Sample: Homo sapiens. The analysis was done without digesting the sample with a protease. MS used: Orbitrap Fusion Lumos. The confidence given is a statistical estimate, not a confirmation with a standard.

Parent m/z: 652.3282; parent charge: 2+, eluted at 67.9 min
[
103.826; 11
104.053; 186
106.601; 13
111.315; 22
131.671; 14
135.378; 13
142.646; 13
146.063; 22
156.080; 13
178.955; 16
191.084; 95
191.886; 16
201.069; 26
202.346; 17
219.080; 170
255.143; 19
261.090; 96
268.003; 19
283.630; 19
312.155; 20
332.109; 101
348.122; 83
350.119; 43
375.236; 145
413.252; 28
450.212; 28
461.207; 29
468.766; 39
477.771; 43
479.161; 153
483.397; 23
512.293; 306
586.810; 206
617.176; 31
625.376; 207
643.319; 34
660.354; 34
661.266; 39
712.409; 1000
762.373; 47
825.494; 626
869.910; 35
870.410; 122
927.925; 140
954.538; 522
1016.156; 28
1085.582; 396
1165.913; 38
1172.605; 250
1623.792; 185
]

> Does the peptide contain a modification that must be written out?
No reportable modification.

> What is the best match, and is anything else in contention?
MSMEISIHRSL (99%)

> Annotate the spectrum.
712.409 = y6; 825.494 = y7; 954.538 = y8; 1085.582 = y9; 512.293 = y4; 1172.605 = y10; 625.376 = y5; 586.810 = y10++; 104.053 = Imm-M; 219.080 = b2; 479.161 = b4; 375.236 = y3; 332.109 = b3-H2O; 261.090 = internal ME; 191.084 = a2; 348.122 = internal SME; 477.771 = y8++; 350.119 = b3; 468.766 = y8-H2O++; 661.266 = b6-H2O; 643.319 = prec-H2O++; 461.207 = internal SMEI; 413.252 = y7++; 201.069 = b2-H2O

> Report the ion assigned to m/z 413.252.
m/z 413.252 is assigned as y7++, that is, the last 7 residues (ISIHRSL), charge 2+.

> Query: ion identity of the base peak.
mz=712.409; ion=y6; description=the last 6 residues (SIHRSL), charge 1+

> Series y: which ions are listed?
y3, y4, y5, y6, y7, y8, y9 and y10.